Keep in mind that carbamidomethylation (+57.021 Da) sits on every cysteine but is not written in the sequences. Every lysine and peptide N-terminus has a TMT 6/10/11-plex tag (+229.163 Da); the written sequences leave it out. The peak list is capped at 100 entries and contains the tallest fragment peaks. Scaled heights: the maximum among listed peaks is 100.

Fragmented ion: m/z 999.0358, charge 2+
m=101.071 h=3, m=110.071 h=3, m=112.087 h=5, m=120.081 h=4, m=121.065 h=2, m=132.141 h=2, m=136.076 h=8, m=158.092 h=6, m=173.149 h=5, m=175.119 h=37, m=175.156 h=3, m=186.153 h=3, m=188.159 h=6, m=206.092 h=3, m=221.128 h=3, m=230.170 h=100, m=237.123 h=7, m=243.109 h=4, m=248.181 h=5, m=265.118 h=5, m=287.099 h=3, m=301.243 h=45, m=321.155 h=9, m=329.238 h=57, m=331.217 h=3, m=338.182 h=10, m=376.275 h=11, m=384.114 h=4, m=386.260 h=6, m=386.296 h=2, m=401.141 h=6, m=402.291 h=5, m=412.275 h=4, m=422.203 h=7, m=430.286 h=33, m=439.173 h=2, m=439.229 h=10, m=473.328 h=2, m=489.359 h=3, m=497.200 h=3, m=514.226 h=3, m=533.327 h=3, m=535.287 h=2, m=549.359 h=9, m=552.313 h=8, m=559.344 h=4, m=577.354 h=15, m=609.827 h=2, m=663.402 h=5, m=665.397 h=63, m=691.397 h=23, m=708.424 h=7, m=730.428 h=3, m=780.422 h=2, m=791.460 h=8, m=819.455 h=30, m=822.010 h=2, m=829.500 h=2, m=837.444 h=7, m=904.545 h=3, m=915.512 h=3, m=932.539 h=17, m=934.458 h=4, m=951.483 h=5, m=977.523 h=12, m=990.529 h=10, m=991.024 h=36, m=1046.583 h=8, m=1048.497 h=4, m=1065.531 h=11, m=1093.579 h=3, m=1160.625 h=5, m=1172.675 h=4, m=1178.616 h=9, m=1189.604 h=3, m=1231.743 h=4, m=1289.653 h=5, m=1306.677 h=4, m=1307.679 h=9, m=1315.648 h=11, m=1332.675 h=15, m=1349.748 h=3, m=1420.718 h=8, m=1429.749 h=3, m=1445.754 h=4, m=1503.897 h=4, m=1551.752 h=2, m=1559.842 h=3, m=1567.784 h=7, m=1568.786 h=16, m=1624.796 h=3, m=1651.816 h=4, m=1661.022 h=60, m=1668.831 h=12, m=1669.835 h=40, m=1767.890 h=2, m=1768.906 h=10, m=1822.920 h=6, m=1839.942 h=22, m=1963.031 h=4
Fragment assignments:
mz,ion
175.119,y1 +R
338.182,y2 +Y
439.229,y3 +T
552.313,y4 +I
665.397,y5 +I
780.422,y6 +D
837.444,y7 +G
951.483,y8 +N
1065.531,y9 +N
1178.616,y10 +L
1306.677,y11 +Q
1420.718,y12 +N
1567.784,y13 +F
1668.831,y14 +T
329.238,b1 +V
430.286,b2 +T
577.354,b3 +F
691.397,b4 +N
819.455,b5 +Q
932.539,b6 +L
1046.583,b7 +N
1160.625,b8 +N
1332.675,b10 +GD
1445.754,b11 +I
158.092,y1-NH3
321.155,y2-NH3
422.203,y3-NH3
535.287,y4-NH3
934.458,y8-NH3
1048.497,y9-NH3
1289.653,y11-NH3
1651.816,y14-NH3
412.275,b2-H2O
559.344,b3-H2O
915.512,b6-NH3
1315.648,b10-NH3
301.243,a1
402.291,a2
549.359,a3
663.402,a4
791.460,a5
904.545,a6
990.529,prec-NH3 2+
237.123,TY-CO internal
243.109,NQ internal
265.118,TY internal
287.099,NGD internal
401.141,NNGD internal
101.071,immonium Q
112.087,immonium R-NH3
120.081,immonium F
136.076,immonium Y
230.170,tag ion
Hits:
1) VTFNQLNNGDIITYR, probability 99%
Formula: C86[13C]4H142N23[15N]O27
Error: -0.5 ppm
Intensity explained: 67%

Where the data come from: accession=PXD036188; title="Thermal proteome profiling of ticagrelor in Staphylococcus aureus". This one is from Staphylococcus aureus. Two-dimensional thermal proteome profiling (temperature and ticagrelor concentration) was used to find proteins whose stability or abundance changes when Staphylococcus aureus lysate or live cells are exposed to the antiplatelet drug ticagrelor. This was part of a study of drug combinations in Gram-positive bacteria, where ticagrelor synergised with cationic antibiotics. The protease here was trypsin. Measured on Q Exactive.